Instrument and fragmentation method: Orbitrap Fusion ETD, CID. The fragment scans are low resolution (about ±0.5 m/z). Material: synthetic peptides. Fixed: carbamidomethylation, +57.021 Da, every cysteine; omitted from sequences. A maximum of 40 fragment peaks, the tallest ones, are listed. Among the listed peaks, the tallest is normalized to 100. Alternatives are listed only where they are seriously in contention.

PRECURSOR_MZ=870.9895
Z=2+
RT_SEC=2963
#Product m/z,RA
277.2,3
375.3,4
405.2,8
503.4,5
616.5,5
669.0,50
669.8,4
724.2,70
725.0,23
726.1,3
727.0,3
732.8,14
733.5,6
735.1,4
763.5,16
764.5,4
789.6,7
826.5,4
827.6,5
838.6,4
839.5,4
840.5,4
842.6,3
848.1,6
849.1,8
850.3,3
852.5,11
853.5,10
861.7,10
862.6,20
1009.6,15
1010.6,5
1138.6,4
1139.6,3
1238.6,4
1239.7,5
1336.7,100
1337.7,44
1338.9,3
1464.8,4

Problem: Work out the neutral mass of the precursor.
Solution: 1739.964 Da, i.e. (m/z − 1.00728) × 2.

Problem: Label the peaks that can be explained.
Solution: {"y3": 375.3, "y4": 503.4, "y5": 616.5, "y6": 763.5, "y7": 862.6, "y8": 1009.6, "y9": 1138.6, "y10": 1239.7, "y11": 1336.7, "y11^2": 669.0, "y12": 1464.8, "y12^2": 732.8, "y13^2": 789.6, "b2": 277.2, "b3": 405.2, "b10": 1238.6, "y12-H2O^2": 724.2, "prec-H2O^2": 861.7, "y6 13C": 764.5, "y8 13C": 1010.6, "y9 13C": 1139.6, "y11 13C": 1337.7}

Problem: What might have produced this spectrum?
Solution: YLQPTEFVFLKISR, 99%

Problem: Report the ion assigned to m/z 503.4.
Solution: mz=503.4; ion=y4; description=the last 4 residues (KISR), charge 1+

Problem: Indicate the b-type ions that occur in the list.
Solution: b2, b3 and b10.

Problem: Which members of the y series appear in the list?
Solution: y3, y4, y5, y6, y7, y8, y9, y10, y11, y12 and y13.